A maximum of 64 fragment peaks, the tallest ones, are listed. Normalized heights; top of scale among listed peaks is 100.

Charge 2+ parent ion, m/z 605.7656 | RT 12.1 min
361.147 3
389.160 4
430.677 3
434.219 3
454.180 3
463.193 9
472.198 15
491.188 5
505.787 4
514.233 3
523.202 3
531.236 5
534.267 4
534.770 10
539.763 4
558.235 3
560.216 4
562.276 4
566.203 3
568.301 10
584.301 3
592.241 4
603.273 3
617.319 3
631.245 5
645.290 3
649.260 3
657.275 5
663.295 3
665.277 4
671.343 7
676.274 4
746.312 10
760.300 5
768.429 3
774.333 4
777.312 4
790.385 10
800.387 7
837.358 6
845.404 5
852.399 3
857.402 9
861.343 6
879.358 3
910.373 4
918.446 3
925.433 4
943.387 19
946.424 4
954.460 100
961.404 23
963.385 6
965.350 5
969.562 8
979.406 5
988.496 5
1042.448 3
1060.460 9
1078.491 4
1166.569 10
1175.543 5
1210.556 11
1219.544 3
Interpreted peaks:
434.219,y4+
562.276,y5+
631.245,b7-H2O+
649.260,b7+
760.300,b8-NH3+
777.312,b8+
837.358,y8+
861.343,b9-NH3+
961.404,b10-H2O+
979.406,b10+
1060.460,b11-H2O+
1078.491,b11+
Matches: {"NTASSGMQTTVN": "75%"}

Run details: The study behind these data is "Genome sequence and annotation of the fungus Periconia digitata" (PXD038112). The sample material stems from Periconia digitata. Sample details: strain: Y3 (CNCM I-4278); material: mycelium. Peptides were generated by digestion with trypsin. Instrument of acquisition: timsTOF Pro.